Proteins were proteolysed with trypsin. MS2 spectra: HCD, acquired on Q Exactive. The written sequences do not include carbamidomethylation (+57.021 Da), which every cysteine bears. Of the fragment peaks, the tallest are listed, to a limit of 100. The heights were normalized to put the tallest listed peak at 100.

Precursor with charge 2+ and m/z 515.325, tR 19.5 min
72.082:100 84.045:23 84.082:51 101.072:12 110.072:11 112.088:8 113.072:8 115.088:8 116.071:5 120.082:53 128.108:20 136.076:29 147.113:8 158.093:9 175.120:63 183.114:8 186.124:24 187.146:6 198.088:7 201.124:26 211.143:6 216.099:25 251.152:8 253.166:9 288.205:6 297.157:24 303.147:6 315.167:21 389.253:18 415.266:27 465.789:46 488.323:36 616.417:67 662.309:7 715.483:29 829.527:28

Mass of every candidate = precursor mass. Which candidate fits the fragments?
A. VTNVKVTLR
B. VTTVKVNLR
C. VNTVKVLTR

A
Matched b and y ion counts: 11 for A, 6 for B and 7 for C.

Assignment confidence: 0.99
Peak identities: {"72.082": "imm(V)", "84.082": "imm(K-NH3)", "112.088": "imm(R-NH3)", "158.093": "y1-NH3", "175.120": "y1", "183.114": "b2-H2O", "198.088": "internal TN-H2O", "201.124": "b2", "216.099": "internal TN", "288.205": "y2", "297.157": "b3-H2O", "315.167": "b3", "389.253": "y3", "415.266": "y7++", "465.789": "y8++", "488.323": "y4", "616.417": "y5", "715.483": "y6", "829.527": "y7"}